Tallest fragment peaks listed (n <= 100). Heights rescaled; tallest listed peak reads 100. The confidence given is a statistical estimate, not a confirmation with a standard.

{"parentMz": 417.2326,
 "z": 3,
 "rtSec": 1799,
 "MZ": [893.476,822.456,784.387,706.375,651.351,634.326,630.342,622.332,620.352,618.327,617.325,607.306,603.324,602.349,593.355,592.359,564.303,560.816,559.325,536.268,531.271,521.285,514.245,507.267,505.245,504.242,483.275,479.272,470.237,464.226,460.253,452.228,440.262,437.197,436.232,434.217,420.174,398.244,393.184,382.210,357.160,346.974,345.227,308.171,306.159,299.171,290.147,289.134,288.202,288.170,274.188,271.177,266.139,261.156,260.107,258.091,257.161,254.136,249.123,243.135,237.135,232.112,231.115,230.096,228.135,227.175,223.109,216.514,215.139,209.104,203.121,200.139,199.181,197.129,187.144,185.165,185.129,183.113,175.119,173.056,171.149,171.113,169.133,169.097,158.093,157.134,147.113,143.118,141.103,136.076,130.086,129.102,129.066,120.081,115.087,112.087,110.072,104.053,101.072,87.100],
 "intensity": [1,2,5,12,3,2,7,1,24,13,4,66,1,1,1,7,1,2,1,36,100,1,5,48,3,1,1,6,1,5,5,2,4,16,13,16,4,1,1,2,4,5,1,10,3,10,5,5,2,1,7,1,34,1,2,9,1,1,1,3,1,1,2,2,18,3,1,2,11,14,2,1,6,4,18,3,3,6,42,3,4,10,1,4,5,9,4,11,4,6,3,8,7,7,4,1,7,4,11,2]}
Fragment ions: [(101.072, "Imm-Q"), (110.072, "Imm-H"), (112.087, "Imm-R-NH3"), (157.134, "int AL-CO"), (158.093, "y1-NH3+"), (169.133, "int VP-CO"), (175.119, "y1+"), (185.129, "int AL"), (197.129, "int VP"), (200.139, "int VQ-CO"), (209.104, "b2+"), (228.135, "int VQ"), (230.096, "int PC[Carbamidomethyl]-CO"), (232.112, "int C[Carbamidomethyl]V-CO"), (237.135, "int HV"), (254.136, "b5++"), (257.161, "y2-NH3+"), (258.091, "int PC[Carbamidomethyl]"), (260.107, "int C[Carbamidomethyl]V"), (266.139, "y4++"), (274.188, "y2+"), (299.171, "int VQA"), (308.171, "b3+"), (357.160, "int VPC[Carbamidomethyl]"), (434.217, "y3+"), (436.232, "b4+"), (479.272, "a5+"), (507.267, "b5+"), (514.245, "y4-NH3+"), (531.271, "y4+"), (592.359, "a6+"), (602.349, "b6-H2O+"), (603.324, "b6-NH3+"), (620.352, "b6+"), (630.342, "y5+")]
Candidate: AHVQALVPC[Carbamidomethyl]VR
Probability correct: 0.99
Runners-up: none
Modified residues: carbamidomethylation on C9; Formula: C54H92N18O14S; Theoretical neutral mass: 1248.6761 Da; Intensity explained: 54%; Cleavages seen: 9 of 10; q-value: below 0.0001; Protein: tRNA N6-adenosine threonylcarbamoyltransferase (tsaD, Q0RM11); Precursor neutral mass: 1248.676 Da

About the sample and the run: The origin of the sample is Frankia alni ACN14a. Recorded for this sample: strain: ACN14a. The protease here was trypsin. Which instrument? Q Exactive.